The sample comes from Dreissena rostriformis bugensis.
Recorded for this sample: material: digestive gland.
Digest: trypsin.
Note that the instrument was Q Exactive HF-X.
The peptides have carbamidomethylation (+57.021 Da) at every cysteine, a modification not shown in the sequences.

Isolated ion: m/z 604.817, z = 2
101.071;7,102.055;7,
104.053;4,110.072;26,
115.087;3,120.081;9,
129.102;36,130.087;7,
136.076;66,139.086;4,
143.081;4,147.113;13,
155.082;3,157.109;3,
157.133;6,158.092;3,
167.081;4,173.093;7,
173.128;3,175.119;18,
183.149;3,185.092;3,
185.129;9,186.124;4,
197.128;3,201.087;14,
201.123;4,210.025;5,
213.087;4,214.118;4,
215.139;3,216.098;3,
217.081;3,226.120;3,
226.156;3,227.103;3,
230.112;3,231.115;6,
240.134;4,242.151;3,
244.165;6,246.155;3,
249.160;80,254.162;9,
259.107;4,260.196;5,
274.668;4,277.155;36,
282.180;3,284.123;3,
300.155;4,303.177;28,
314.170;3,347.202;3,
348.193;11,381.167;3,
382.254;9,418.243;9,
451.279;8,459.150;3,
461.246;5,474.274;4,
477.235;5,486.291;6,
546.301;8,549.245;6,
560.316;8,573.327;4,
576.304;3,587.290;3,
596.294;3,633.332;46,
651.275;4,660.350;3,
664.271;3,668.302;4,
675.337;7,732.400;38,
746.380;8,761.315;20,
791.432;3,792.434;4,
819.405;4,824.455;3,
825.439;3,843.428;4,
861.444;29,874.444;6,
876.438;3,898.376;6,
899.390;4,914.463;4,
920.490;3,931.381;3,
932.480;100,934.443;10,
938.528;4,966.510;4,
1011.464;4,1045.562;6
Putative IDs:
  YLAEVSQATAR, high, 99%
Molecular formula: C52H85N15O18; Calculated monoisotopic mass: 1207.6197 Da; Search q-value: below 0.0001; Neutral mass: 1207.619 Da; Residues whose order the peaks leave open: none
Peak labels: 932.480 y9, 249.160 a2, 136.076 imm. Y, 633.332 y6, 732.400 y7, 277.155 b2, 861.444 y8, 175.119 y1, 201.087 internal-AE, 348.193 b3, 185.129 internal-LA, 418.243 y4, 546.301 y5, 173.093 internal-AT, 101.071 imm. Q, 102.055 imm. E, 1045.562 y10, 157.133 internal-LA-CO, 477.235 b4, 300.155 internal-AEV, 914.463 y9-H2O, 843.428 y8-H2O, 155.082 internal-AT-H2O, 314.170 internal-LAE, 216.098 internal-SQ, 158.092 y1-NH3, 157.109 y1-H2O, 246.155 y2, 347.202 y3, 576.304 b5